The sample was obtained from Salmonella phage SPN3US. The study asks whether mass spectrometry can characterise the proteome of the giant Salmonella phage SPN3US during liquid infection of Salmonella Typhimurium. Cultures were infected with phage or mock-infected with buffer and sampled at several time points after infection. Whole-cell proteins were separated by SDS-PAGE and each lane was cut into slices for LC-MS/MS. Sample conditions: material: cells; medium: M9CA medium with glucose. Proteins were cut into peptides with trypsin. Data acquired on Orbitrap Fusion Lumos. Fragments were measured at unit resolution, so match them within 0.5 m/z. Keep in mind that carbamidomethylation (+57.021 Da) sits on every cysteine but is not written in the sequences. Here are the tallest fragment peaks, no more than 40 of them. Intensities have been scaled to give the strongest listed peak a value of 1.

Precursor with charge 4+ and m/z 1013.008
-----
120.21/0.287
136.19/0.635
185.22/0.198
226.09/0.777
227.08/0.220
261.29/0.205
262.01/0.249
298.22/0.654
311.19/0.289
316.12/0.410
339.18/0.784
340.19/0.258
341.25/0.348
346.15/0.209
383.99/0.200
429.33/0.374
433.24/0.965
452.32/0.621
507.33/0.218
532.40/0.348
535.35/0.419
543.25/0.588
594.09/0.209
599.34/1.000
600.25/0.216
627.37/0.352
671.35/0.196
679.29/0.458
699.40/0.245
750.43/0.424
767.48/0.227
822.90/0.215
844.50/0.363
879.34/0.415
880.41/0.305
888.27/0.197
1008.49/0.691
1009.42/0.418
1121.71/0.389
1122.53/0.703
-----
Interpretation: TTLLNPYFGEFGGM[Oxidation]YVPQILM[Oxidation]PALNQLEEAFVSAQK
Confidence: fairly confident
PTMs: oxidation on M14 and oxidation on M21
Bond coverage: 14 of 35
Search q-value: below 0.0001
Measured neutral mass: 4048.003 Da
Fragment ions:
immonium F: 120.21
immonium Y: 136.19
b2-18: 185.22
b3-18: 298.22
b3: 316.12
y3: 346.15
b4: 429.33
y4: 433.24
y5: 532.40
b5: 543.25
y6: 679.29
b13^2+: 699.40
y7: 750.43
y15^2+: 822.90
y8: 879.34
y9: 1008.49
y9 M+1: 1009.42
y10: 1121.71
y20^2+: 1122.53